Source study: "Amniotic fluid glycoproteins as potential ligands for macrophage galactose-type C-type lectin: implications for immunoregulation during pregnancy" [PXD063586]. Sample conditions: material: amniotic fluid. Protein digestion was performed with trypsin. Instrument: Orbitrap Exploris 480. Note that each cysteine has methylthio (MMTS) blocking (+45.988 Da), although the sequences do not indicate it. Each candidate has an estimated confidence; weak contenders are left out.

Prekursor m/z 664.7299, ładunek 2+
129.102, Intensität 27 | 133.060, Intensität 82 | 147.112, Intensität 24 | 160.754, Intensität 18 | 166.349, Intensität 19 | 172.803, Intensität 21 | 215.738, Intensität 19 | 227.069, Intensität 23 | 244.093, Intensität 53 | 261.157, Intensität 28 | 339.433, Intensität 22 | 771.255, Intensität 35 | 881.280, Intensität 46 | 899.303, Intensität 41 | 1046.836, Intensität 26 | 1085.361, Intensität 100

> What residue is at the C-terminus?
Lysine, symbol K.

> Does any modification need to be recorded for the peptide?
No, nothing to report.

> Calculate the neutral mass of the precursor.
1327.445 Da, the result of (m/z minus 1.00728) times 2.

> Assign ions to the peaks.
129.102 -> y1-H2O+ | 147.112 -> y1+ | 227.069 -> b2-NH3+ | 244.093 -> b2+ | 261.157 -> y2+ | 771.255 -> y6+ | 881.280 -> y7-H2O+ | 899.303 -> y7+ | 1085.361 -> y9+

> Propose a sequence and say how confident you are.
DQGEQCDDMNK
P(correct): 0.99

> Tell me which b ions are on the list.
b2.